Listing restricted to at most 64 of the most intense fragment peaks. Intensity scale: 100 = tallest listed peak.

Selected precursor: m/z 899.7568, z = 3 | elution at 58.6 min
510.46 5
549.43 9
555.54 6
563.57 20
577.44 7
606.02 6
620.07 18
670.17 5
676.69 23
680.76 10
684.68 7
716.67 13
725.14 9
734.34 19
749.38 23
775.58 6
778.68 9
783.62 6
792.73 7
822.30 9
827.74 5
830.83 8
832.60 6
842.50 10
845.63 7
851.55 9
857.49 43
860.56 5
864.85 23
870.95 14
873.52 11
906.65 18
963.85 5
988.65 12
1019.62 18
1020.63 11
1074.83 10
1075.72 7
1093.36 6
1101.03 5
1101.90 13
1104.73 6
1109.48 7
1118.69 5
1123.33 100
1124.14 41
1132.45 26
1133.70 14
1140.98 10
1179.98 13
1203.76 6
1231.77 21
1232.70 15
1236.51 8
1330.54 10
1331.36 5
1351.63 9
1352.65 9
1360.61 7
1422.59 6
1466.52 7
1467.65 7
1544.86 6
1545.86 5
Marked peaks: none
Shortlist: unknown

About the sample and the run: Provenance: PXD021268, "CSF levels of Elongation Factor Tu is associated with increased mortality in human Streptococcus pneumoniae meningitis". The sample under study is from Homo sapiens. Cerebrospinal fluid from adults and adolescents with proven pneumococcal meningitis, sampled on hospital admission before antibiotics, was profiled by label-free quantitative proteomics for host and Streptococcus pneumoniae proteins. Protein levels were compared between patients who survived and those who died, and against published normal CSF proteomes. Sample details: material: cerebrospinal fluid; clinical group: pneumococcal meningitis; time: hospital admission, before antibiotics. Protease: trypsin. Which instrument and fragmentation? LTQ Orbitrap and CID. Fragment m/z values are accurate only to about 0.5.